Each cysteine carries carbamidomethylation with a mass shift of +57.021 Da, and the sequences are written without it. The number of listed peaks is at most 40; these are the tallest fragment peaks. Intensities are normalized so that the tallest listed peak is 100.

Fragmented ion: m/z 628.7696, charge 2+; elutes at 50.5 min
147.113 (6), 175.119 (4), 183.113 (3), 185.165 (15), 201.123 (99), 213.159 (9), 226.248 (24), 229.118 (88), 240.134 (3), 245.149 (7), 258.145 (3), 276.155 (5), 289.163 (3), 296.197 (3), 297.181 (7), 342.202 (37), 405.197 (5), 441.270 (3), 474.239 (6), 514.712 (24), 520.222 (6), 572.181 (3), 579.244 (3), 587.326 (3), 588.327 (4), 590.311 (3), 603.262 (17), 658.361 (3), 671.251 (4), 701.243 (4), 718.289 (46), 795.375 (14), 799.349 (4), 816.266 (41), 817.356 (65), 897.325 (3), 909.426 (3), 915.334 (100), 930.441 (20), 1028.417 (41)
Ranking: {"DLIVDT(+79.97)DEEK": "99%"}
Modifications: phosphorylation on T6 | Precursor error: +2.0 ppm | Matched intensity: 86% | Bonds covered: 8 of 9 | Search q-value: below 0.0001 | Residues the ladder does not order: D1-L2
Assigned peaks:
147.113,y1
185.165,int(IV-CO)
201.123,a2
213.159,int(IV)
229.118,b2
258.145,y2-H2O
276.155,y2
342.202,b3
405.197,y3
441.270,b4
514.712,y8 2+
520.222,y4
603.262,y5-H3PO4
701.243,y5
718.289,y6-H3PO4
816.266,y6
817.356,y7-H3PO4
897.325,y7-H2O
915.334,y7
930.441,y8-H3PO4
1028.417,y8

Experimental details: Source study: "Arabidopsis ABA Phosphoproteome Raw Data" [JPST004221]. The sample comes from Arabidopsis thaliana. Sample details: strain: Col-0; genotype: wild type; material: root; treatment: abscisic acid (ABA); dose: 50 µM; time: 0 min; extract: phosphopeptide enrichment (HAMMOC). The digestion used trypsin. Spectra were recorded on Q Exactive using HCD fragmentation.